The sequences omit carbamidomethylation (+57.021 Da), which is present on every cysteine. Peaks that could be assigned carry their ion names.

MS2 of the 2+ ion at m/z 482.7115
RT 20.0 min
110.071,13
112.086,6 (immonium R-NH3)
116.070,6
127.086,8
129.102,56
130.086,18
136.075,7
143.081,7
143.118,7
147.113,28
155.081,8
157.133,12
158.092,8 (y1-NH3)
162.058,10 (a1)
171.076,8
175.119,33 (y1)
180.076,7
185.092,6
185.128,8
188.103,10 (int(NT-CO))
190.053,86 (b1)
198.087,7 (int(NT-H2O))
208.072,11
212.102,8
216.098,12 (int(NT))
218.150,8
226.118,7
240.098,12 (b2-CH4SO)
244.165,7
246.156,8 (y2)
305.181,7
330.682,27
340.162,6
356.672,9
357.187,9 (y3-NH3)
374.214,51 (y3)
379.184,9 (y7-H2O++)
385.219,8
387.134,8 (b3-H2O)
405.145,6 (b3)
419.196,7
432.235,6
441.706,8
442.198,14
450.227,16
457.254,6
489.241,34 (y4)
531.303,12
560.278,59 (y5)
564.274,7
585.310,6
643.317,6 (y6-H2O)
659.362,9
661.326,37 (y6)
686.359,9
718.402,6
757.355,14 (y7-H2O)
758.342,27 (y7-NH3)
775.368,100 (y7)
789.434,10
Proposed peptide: [Acetyl]-M[Oxidation]NTADQAR (99%)
Modifications: acetylation on the N-terminus and oxidation on M1 | Chemical formula: C36H61N13O16S | Theoretical neutral mass: 963.4080 Da | Error: +0.5 ppm | Matched intensity: 57% | Cleavages seen: 7 of 7 | Protein match: General transcription factor 3C polypeptide 4 (GTF3C4, Q9UKN8) | Protein's organism: Homo sapiens | Observed mass: 963.408 Da

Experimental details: The sample originates from Homo sapiens. The peptides come from proteins digested with trypsin. Dissociation method: HCD.